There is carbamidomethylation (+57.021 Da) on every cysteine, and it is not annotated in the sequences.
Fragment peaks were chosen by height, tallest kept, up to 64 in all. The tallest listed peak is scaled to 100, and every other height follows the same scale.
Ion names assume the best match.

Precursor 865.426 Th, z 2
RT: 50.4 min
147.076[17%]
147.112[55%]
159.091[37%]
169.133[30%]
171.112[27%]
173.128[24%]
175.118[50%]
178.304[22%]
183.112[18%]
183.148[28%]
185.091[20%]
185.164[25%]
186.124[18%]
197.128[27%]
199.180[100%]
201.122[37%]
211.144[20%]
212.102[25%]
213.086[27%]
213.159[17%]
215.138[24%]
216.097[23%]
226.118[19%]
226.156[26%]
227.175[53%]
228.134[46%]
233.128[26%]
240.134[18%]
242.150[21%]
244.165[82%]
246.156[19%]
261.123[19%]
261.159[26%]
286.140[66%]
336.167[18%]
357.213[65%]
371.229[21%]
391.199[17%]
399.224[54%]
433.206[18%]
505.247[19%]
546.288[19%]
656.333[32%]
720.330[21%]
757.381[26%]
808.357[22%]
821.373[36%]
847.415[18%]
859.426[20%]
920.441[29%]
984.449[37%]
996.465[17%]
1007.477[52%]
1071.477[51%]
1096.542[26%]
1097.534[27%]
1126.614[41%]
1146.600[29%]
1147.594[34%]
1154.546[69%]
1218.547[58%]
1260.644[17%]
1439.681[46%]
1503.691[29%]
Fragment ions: 147.112 -> y1 | 199.180 -> a2 | 226.156 -> y2-H2O | 227.175 -> b2 | 244.165 -> y2 | 286.140 -> internal IGD | 371.229 -> a4 | 391.199 -> y3 | 399.224 -> b4 | 433.206 -> internal GDIF | 505.247 -> y4 | 656.333 -> y6-CH4SO | 720.330 -> y6 | 757.381 -> y7-CH4SO | 821.373 -> y7 | 920.441 -> y8-CH4SO | 984.449 -> y8 | 1007.477 -> y9-CH4SO | 1071.477 -> y9 | 1097.534 -> b10 | 1154.546 -> y10-CH4SO | 1218.547 -> y10 | 1439.681 -> y13-CH4SO | 1503.691 -> y13
ID: IIGDIFSYTSQNM(+15.99)PK 0.99
PTMs: oxidation on M13
Elemental formula: C77H120N18O25S
Theoretical neutral mass: 1728.8393 Da
Matched intensity: 50%
Cleavages seen: 12 of 14
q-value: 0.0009
Observed mass: 1728.837 Da
Residues whose order the peaks leave open: G3-D4

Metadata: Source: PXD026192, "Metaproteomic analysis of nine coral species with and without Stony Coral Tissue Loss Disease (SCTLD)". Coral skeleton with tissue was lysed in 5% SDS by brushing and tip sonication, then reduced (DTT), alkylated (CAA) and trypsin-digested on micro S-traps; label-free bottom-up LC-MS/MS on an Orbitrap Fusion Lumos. The sample: organism: Meandrina meandrites; material: coral nubbin (tissue with skeleton). enzyme=trypsin. Note that the instrument was Orbitrap Fusion Lumos.